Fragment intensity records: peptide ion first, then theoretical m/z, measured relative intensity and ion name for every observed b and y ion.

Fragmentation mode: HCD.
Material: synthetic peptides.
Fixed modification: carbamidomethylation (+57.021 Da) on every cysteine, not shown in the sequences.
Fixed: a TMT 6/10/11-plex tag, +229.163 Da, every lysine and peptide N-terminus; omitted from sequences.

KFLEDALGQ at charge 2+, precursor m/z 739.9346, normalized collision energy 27
1) 147.076;12 (y1)
2) 204.098;12 (y2)
3) 317.182;5 (y3)
4) 388.219;2 (y4)
5) 488.815;9 (b4++)
6) 546.329;66 (b5++)
7) 581.847;47 (b6++)
8) 587.428;4 (b1)
9) 638.389;100 (b7++)
10) 666.900;52 (b8++)
11) 847.581;2 (b3)
12) 976.623;2 (b4)
13) 1091.650;3 (b5)
14) 1162.687;4 (b6)
15) 1275.771;4 (b7)
16) 1332.793;3 (b8)

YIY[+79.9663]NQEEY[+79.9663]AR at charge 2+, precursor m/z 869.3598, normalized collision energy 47
1) 175.119;79 (y1)
2) 246.156;18 (y2)
3) 393.234;100 (b1)
4) 489.186;17 (y3)
5) 506.318;52 (b2)
6) 618.228;11 (y4)
7) 749.347;15 (b3)
8) 863.390;13 (b4)
9) 989.372;4 (y7)
10) 991.449;3 (b5)

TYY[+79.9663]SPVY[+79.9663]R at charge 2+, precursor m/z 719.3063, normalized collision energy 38
1) 175.119;100 (y1)
2) 331.218;42 (b1)
3) 418.149;55 (y2)
4) 494.281;30 (b2)
5) 517.217;4 (y3)
6) 614.270;36 (y4)
7) 701.302;32 (y5)
8) 737.311;19 (b3)
9) 824.343;39 (b4)
10) 921.396;4 (b5)
11) 944.331;9 (y6)
12) 1020.464;18 (b6)
13) 1107.395;10 (y7)

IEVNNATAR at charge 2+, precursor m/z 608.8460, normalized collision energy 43
1) 175.119;100 (y1)
2) 246.156;17 (y2)
3) 343.254;40 (b1)
4) 347.204;9 (y3)
5) 418.241;13 (y4)
6) 472.297;75 (b2)
7) 532.284;9 (y5)
8) 571.365;33 (b3)
9) 646.327;11 (y6)
10) 685.408;47 (b4)
11) 745.395;23 (y7)
12) 799.451;32 (b5)
13) 870.488;13 (b6)
14) 874.438;22 (y8)
15) 971.536;4 (b7)

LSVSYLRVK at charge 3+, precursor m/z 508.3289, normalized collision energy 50
1) 316.226;2 (y3++)
2) 343.254;55 (b1)
3) 372.768;1 (y4++)
4) 376.276;67 (y1)
5) 430.286;100 (b2)
6) 454.300;1 (y5++)
7) 475.344;48 (y2)
8) 524.821;1 (b7++)
9) 529.355;56 (b3)
10) 547.350;1 (y7++)
11) 590.866;3 (y8++)
12) 616.387;76 (b4)
13) 631.445;2 (y3)
14) 744.529;1 (y4)
15) 779.450;15 (b5)
16) 892.534;7 (b6)
17) 907.593;2 (y5)
18) 994.625;6 (y6)
19) 1093.693;1 (y7)
20) 1180.725;7 (y8)

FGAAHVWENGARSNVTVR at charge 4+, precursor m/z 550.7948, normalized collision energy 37
1) 175.119;21 (y1)
2) 274.187;2 (y2)
3) 357.200;58 (b5++)
4) 375.235;4 (y3)
5) 406.734;7 (b6++)
6) 434.260;3 (b2)
7) 480.273;3 (y9++)
8) 505.297;27 (b3)
9) 537.294;27 (y10++)
10) 564.295;6 (b8++)
11) 576.334;100 (b4)
12) 601.815;28 (y11++)
13) 675.378;8 (y6)
14) 694.855;98 (y12++)
15) 713.393;14 (b5)
16) 744.389;40 (y13++)
17) 812.919;3 (y14++)

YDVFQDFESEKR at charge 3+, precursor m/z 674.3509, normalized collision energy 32
1) 175.119;11 (y1)
2) 266.692;27 (y2++)
3) 331.213;1 (y3++)
4) 374.729;22 (y4++)
5) 393.234;6 (b1)
6) 439.251;2 (y5++)
7) 508.260;25 (b2)
8) 512.785;100 (y6++)
9) 532.377;2 (y2)
10) 570.298;4 (y7++)
11) 607.329;20 (b3)
12) 634.328;3 (y8++)
13) 707.862;6 (y9++)
14) 748.451;3 (y4)
15) 754.397;12 (b4)
16) 757.396;24 (y10++)
17) 814.910;12 (y11++)
18) 877.494;2 (y5)
19) 882.456;5 (b5)
20) 923.967;11 (b11++)
21) 997.483;40 (b6)
22) 1024.562;3 (y6)
23) 1139.589;3 (y7)
24) 1144.551;2 (b7)
25) 1267.648;1 (y8)
26) 1273.594;4 (b8)
27) 1414.716;2 (y9)
28) 1489.668;3 (b10)

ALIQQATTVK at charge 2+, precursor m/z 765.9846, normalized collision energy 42
1) 301.207;100 (b1)
2) 376.276;48 (y1)
3) 414.291;92 (b2)
4) 475.344;15 (y2)
5) 527.375;32 (b3)
6) 576.392;12 (y3)
7) 655.434;18 (b4)
8) 677.440;10 (y4)
9) 748.477;9 (y5)
10) 783.493;11 (b5)
11) 854.530;6 (b6)
12) 876.535;4 (y6)
13) 955.577;3 (b7)
14) 1004.594;4 (y7)
15) 1056.625;2 (b8)
16) 1117.678;2 (y8)
17) 1230.762;1 (y9)